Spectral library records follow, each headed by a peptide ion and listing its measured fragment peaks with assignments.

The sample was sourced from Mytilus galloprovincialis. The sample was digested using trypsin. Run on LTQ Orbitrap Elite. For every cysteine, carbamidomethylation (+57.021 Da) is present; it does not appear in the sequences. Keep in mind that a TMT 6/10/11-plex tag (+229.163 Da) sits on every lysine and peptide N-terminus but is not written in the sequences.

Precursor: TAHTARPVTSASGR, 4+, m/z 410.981
110.071(1000) [imm. H];
116.071(103);
121.949(107);
175.119(141) [y1];
195.373(107);
230.170(538) [whole tag];
246.504(104);
253.242(319);
257.255(250);
259.276(300);
261.269(418);
319.173(196) [y3];
331.219(162) [b1];
344.846(121);
374.260(137) [a2];
390.209(203) [y4];
401.292(130);
402.256(371) [b2];
408.833(117);
429.089(161);
477.171(116);
477.242(173) [y5];
518.674(128);
531.561(120);
539.976(119);
550.615(131);
554.790(114);
609.958(168);
774.410(304) [y8];
860.762(147);
921.848(148);
968.286(167);
992.358(205);
1120.166(170);
1172.938(187);
1191.989(171);
1199.804(247);
1318.598(177);
1460.633(195);
1523.315(211)
How sure: secure

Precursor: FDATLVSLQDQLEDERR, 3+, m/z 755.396
101.071(74) [imm. Q];
120.081(67) [imm. F];
173.129(115);
175.119(316) [y1];
230.170(181) [whole tag];
251.248(221);
255.261(272);
259.274(300);
261.268(349);
304.162(95);
372.151(68) [QDQ internal];
377.239(70) [b1];
443.236(82) [y3-NH3];
460.263(122) [y3];
492.266(266) [b2];
563.303(216) [b3];
620.324(69);
646.339(132) [b4-H2O];
664.350(877) [b4];
687.304(79) [y5-NH3];
749.438(115) [a5];
759.424(79) [b5-H2O];
777.435(1000) [b5];
800.388(63) [y6-NH3];
876.503(428) [b6];
904.397(64);
927.464(82) [y7-H2O];
928.450(141) [y7-NH3];
935.536(67) [a7];
945.527(139) [b7-H2O];
963.534(314) [b7];
1043.472(136) [y8-NH3];
1154.499(65);
1171.534(157) [y9-NH3];
1284.620(84) [y10-NH3];
1346.654(109);
1371.654(306) [y11-NH3];
1470.718(78) [y12-NH3];
1673.130(80);
1915.981(70)
How sure: secure